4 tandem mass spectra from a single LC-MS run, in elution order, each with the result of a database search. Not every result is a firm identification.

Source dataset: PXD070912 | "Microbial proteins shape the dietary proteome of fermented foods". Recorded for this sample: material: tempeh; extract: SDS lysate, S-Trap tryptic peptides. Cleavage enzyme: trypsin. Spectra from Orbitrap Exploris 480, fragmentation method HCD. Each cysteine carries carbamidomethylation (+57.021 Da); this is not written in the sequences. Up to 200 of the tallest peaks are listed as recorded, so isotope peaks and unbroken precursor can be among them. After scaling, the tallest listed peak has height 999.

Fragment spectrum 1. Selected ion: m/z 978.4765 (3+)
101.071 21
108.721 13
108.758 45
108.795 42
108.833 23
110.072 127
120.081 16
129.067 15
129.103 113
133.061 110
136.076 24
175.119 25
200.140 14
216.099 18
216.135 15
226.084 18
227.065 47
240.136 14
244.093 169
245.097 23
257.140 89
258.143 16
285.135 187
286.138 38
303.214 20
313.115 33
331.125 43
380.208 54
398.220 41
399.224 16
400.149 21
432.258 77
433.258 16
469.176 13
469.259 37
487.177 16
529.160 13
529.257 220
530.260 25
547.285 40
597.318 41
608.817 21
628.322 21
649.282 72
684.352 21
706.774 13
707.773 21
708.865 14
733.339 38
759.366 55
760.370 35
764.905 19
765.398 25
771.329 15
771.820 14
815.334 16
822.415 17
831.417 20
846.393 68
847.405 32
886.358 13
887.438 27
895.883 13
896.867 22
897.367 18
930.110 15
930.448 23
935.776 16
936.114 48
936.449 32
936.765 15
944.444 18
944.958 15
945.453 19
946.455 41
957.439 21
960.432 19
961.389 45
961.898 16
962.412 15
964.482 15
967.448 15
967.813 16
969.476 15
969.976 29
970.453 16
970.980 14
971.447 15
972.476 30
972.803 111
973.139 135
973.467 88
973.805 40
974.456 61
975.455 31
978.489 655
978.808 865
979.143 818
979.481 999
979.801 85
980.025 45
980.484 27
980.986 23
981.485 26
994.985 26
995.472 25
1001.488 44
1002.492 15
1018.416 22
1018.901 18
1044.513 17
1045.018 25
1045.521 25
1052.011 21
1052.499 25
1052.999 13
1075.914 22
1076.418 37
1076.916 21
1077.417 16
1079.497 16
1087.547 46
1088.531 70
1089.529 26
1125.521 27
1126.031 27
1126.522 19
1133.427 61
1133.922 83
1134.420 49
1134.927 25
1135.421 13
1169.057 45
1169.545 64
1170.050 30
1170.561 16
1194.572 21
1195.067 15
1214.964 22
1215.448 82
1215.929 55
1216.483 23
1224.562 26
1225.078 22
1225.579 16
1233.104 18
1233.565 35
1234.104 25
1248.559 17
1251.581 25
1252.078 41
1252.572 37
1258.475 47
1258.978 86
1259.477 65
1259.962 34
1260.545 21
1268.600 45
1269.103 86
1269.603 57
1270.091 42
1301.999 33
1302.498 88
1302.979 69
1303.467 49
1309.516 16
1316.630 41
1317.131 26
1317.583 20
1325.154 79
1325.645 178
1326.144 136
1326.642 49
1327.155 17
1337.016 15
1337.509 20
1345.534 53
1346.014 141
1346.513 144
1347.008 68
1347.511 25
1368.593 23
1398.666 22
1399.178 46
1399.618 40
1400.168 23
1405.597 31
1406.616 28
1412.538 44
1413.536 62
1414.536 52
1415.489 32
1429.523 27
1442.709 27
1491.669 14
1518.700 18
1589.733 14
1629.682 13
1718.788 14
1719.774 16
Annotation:
y2 +RK: 303.214
y3 +E: 432.258
y4 +D: 547.285
y6 +PD: 759.366
y7 +S: 846.393
y8 +Q: 974.456
y9 +L: 1087.547
y13++: 764.905
y14++ +D: 822.415
y18++: 1052.011
y19++ +F: 1125.521
y20++ +S: 1169.057
y21++ +Q: 1233.104
y22++ +A: 1268.600
y23++ +L: 1325.154
y24++ +F: 1398.666
b2 +HF: 285.135
b3 +L: 398.220
b4 +A: 469.259
b5 +Q: 597.318
b6 +S: 684.352
b7 +F: 831.417
b8 +N(+0.98): 946.455
b12: 1405.597
b13 +I: 1518.700
b14 +A: 1589.733
b15 +E: 1718.788
b18++ +KLQ: 1044.513
b22++: 1251.581
y1-H2O: 129.103
y8-NH3: 957.439
y21-NH3++: 1224.562
y23-NH3++: 1316.630
b3-H2O: 380.208
b19-NH3++: 1079.497
a2: 257.140
prec-H2O+++: 972.476
prec-NH3+++: 972.803
internal-N(+0.98)TN-H2O: 313.115
internal-N(+0.98)TN: 331.125
immonium Q: 101.071
immonium H: 110.072
immonium F: 120.081
a2 M+1: 258.143
b2 M+1: 286.138
b3 M+1: 399.224
y3 M+1: 433.258
y6 M+1: 760.370
prec-NH3+++ M+1: 973.139
prec-NH3+++ M+2: 973.467
prec-NH3+++ M+3: 973.805
y8 M+1: 975.455
b18++ M+1: 1045.018
b18++ M+2: 1045.521
y19++ M+1: 1126.031
b22++ M+1: 1252.078
b22++ M+2: 1252.572
y22++ M+1: 1269.103
y22++ M+2: 1269.603
y23-NH3++ M+1: 1317.131
y23++ M+1: 1325.645
y23++ M+2: 1326.144
y23++ M+3: 1326.642
y24++ M+1: 1399.178
Candidate peptides:
- HFLAQSFN(+0.98)TNEDIAEKLQSPDDERK (prob. 45%)
- HFLAQSFNTN(+0.98)EDIAEKLQSPDDERK (prob. 40%)
- another sequence or form (prob. 15%)
The doubt is over which residue is modified.

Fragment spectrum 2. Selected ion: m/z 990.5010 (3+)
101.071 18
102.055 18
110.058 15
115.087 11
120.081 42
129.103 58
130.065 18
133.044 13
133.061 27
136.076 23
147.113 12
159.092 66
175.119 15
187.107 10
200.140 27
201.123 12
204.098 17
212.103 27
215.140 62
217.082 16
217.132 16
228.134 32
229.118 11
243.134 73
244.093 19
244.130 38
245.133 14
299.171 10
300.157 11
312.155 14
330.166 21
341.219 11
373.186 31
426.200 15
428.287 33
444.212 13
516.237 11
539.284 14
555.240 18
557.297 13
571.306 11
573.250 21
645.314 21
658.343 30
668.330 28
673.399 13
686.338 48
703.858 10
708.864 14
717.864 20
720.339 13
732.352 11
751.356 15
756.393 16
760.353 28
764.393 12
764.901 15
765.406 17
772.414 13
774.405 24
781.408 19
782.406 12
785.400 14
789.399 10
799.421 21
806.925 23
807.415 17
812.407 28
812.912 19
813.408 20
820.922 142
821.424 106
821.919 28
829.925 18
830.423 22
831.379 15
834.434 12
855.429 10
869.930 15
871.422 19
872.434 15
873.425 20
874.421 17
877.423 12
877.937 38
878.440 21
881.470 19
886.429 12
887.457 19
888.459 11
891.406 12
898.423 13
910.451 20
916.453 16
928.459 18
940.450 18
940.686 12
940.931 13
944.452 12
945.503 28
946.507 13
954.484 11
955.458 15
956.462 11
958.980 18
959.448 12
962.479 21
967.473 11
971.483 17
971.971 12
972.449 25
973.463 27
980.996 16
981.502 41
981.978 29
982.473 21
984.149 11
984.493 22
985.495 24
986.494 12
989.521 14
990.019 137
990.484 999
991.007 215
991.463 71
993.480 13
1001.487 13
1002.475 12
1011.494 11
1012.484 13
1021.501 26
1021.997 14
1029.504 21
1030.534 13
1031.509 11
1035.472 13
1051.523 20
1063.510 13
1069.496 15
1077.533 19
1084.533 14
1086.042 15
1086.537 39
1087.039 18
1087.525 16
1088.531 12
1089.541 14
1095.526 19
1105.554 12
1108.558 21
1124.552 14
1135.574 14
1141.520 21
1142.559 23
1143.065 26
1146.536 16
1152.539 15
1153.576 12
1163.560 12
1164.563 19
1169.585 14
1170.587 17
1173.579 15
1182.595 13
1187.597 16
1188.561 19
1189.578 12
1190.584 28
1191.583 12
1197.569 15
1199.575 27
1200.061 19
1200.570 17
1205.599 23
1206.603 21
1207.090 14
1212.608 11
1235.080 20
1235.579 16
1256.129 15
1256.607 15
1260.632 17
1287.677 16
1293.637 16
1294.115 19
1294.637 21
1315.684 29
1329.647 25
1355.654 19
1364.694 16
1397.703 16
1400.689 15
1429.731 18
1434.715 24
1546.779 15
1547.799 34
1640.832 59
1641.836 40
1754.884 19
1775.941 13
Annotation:
y1 +R: 175.119
y11: 1187.597
y12 +K: 1315.684
y12++: 658.343
y13 +N: 1429.731
y15 +PN: 1640.832
y15++: 820.922
y16 +N: 1754.884
y16++: 877.937
y18++ +TW: 1021.501
y19++ +E: 1086.042
y20++ +I: 1142.559
y23++ +GGL: 1256.129
b2 +IE: 243.134
b3 +S: 330.166
b5 +EG: 516.237
b6 +G: 573.250
b7 +L: 686.338
b8 +I: 799.421
b9 +E: 928.459
b10 +T: 1029.504
b12 +WN: 1329.647
b17++: 940.450
y11-H2O: 1169.585
y11-NH3: 1170.587
y15-NH3++: 812.407
y17-NH3++: 962.479
y18-H2O++: 1012.484
y19-NH3++: 1077.533
y21-NH3++: 1190.584
y25-NH3++: 1355.654
b3-H2O: 312.155
b6-H2O: 555.240
b7-H2O: 668.330
b8-H2O: 781.408
b9-H2O: 910.451
b10-H2O: 1011.494
b11-H2O: 1197.569
b19-NH3++: 1069.496
a2: 215.140
prec+++: 990.484
internal-NP: 212.103
internal-ES: 217.082
internal-GGL: 228.134
internal-EGG: 244.093
internal-AGVA: 299.171
internal-GGLI: 341.219
internal-PFQ: 373.186
immonium Q: 101.071
immonium E: 102.055
immonium F: 120.081
immonium C(cam): 133.044
immonium W: 159.092
b8-H2O M+1: 782.406
y15-NH3++ M+1: 812.912
y15-NH3++ M+2: 813.408
y15++ M+1: 821.424
y15++ M+2: 821.919
y16++ M+1: 878.440
y18++ M+1: 1021.997
y20++ M+1: 1143.065
y15 M+1: 1641.836
Candidate peptides:
- IESEGGLIETWNPNNKPFQCAGVALS(-18.01)R (prob. 60%)
- another sequence or form (prob. 40%)

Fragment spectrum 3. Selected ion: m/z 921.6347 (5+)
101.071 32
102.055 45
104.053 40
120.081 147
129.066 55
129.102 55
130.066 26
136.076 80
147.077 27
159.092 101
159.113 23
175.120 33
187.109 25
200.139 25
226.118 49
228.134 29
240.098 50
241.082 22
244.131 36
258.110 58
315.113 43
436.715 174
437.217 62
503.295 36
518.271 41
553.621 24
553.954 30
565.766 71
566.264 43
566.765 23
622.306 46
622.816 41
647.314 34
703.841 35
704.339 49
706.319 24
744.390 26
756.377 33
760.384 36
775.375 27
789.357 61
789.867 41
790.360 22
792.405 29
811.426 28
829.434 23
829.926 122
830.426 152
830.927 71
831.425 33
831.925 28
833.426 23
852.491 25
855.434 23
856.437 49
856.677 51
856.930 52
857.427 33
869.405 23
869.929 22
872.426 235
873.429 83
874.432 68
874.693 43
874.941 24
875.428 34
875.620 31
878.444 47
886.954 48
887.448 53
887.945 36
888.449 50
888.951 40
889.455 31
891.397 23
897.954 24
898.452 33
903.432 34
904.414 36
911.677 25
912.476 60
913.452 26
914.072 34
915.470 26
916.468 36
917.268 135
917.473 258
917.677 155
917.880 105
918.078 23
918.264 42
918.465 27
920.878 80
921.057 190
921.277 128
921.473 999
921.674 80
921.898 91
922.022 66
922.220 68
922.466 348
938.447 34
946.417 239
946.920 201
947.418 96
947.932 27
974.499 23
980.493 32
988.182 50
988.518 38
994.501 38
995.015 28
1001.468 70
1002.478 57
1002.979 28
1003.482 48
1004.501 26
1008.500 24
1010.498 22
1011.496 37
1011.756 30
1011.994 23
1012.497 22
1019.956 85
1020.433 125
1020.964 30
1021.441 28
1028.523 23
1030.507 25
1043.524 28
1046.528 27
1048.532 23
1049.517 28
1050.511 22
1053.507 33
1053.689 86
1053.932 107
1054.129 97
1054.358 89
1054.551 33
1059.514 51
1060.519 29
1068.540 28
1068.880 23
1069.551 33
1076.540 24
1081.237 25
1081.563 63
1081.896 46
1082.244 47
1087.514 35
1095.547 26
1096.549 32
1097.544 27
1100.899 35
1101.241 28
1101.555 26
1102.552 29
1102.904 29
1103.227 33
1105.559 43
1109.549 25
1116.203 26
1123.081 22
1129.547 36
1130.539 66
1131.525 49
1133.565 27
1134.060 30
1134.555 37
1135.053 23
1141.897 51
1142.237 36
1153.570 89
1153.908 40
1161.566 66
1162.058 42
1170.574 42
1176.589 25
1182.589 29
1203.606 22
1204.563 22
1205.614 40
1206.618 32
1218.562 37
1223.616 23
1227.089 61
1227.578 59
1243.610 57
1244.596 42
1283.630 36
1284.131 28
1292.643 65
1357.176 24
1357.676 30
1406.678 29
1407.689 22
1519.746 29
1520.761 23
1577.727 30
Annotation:
y1 +R: 175.120
y4 +SQQ: 518.271
y5 +E: 647.314
y6 +Q: 775.375
y7 +P: 872.426
y7++: 436.715
y13: 1577.727
y16++ +PGC: 946.417
y17++ +F: 1019.956
b10: 1130.539
b10++: 565.766
b11 +I: 1243.610
b11++: 622.306
b12 +Y: 1406.678
b12++: 703.841
b13 +I: 1519.746
b13++: 760.384
b19++: 1059.514
b21++ +FG: 1161.566
b22++ +M: 1227.089
b23++ +I: 1283.630
b24++ +F: 1357.176
b22-NH3++: 1218.562
internal-PGC: 315.113
immonium Q: 101.071
immonium E: 102.055
immonium M: 104.053
immonium F: 120.081
immonium Y: 136.076
y7++ M+1: 437.217
b10++ M+1: 566.264
b10++ M+2: 566.765
b12++ M+1: 704.339
y7 M+1: 873.429
y7 M+2: 874.432
y7 M+3: 875.428
y16++ M+1: 946.920
y16++ M+2: 947.418
b21++ M+1: 1162.058
b23++ M+1: 1284.131
b24++ M+1: 1357.676
b12 M+1: 1407.689
b13 M+1: 1520.761
Candidate peptides:
- RPSYTNGPQEIYIQQGN(+0.98)GIFGMIFPGCPSTYQEPQESQQR (prob. 80%)
- RPSYTNGPQEIYIQ(+0.98)QGNGIFGMIFPGCPSTYQEPQESQQR (prob. 5%)
- RPSYTNGPQEIYIQQ(+0.98)GNGIFGMIFPGCPSTYQEPQESQQR (prob. 5%)
The doubt is over which residue is modified.

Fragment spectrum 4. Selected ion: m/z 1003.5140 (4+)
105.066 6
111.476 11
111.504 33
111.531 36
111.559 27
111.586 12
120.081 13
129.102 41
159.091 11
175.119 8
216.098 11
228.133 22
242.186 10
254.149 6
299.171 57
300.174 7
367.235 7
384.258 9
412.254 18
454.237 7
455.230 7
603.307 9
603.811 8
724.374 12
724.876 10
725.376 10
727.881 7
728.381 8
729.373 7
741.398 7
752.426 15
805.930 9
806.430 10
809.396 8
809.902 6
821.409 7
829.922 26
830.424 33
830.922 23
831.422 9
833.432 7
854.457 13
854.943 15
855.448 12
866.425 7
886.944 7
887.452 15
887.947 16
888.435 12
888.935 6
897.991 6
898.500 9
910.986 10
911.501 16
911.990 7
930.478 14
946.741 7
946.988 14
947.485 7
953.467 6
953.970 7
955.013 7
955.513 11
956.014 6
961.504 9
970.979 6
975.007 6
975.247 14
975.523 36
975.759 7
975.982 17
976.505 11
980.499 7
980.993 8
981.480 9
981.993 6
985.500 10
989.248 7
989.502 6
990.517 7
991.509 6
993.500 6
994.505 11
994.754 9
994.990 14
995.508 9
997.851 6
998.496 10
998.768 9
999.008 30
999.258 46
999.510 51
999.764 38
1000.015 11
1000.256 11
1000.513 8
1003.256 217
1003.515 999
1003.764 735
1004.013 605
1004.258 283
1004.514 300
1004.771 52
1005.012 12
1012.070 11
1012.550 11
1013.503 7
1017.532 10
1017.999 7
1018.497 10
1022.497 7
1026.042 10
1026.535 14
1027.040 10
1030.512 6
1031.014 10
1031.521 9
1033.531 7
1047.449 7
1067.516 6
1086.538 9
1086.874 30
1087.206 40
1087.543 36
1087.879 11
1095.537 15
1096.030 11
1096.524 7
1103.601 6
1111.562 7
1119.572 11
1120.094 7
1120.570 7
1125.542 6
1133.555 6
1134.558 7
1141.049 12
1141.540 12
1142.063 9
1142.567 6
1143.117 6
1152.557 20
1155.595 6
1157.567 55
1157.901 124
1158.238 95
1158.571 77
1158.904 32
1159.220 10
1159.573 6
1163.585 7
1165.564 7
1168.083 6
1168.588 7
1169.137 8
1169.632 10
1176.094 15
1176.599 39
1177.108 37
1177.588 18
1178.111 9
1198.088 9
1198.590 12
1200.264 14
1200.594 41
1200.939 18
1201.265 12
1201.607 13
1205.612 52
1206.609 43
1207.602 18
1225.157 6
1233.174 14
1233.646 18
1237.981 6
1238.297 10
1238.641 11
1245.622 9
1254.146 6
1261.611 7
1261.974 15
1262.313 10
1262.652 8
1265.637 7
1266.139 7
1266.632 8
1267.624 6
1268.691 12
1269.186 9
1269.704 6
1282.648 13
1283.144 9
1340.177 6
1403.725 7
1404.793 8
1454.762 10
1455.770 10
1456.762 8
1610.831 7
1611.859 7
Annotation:
y1 +R: 175.119
y8: 833.432
y9 +Q: 961.504
y11 +PF: 1205.612
y11++: 603.307
y13++ +NK: 724.374
y15++ +PN(+0.98): 830.424
y16++ +N: 887.452
y17++ +W: 980.499
y18++ +T: 1031.014
y19++ +E: 1095.537
y23++: 1265.637
y29+++: 1086.874
y31+++ +PD: 1157.567
y32+++ +K: 1200.264
y33+++ +L: 1237.981
y34+++ +A: 1261.611
b2 +LN: 228.133
b3 +A: 299.171
b4 +L: 412.254
b7 +KPD: 752.426
b16++: 854.457
b17++ +I: 910.986
b18++ +E: 975.523
b19++ +T: 1026.042
b21++ +WN: 1176.094
y15-H2O++: 821.409
y18-NH3++: 1022.497
y19-H2O++: 1086.538
b19-NH3++: 1017.532
prec-H2O++++: 998.768
prec-NH3++++: 999.008
prec++++: 1003.256
immonium F: 120.081
immonium W: 159.091
b3 M+1: 300.174
y11++ M+1: 603.811
y13++ M+1: 724.876
y13++ M+2: 725.376
y15++ M+1: 830.922
y15++ M+2: 831.422
y16++ M+1: 887.947
y17++ M+1: 980.993
prec-NH3++++ M+1: 999.258
prec-NH3++++ M+2: 999.510
prec-NH3++++ M+3: 999.764
prec++++ M+1: 1003.515
prec++++ M+2: 1003.764
prec++++ M+3: 1004.013
b19++ M+1: 1026.535
b19++ M+2: 1027.040
y18++ M+1: 1031.521
y29+++ M+1: 1087.206
y29+++ M+2: 1087.543
y29+++ M+3: 1087.879
y19++ M+1: 1096.030
y19++ M+2: 1096.524
y31+++ M+1: 1157.901
y31+++ M+2: 1158.238
y31+++ M+3: 1158.571
b21++ M+1: 1176.599
b21++ M+2: 1177.108
y32+++ M+1: 1200.594
y32+++ M+2: 1200.939
y32+++ M+3: 1201.265
y11 M+1: 1206.609
y23++ M+1: 1266.139
y23++ M+2: 1266.632
Candidate peptides:
- LNALKPDNRIESEGGLIETWNPN(+0.98)NKPFQCAGVALSR picked at isotope +1 (prob. 60%)
- LNALKPDN(+0.98)RIESEGGLIETWNPN(+0.98)NKPFQCAGVALSR (prob. 15%)
- another sequence or form (prob. 25%)
The 1 Da shift has two readings: isotope or deamidation.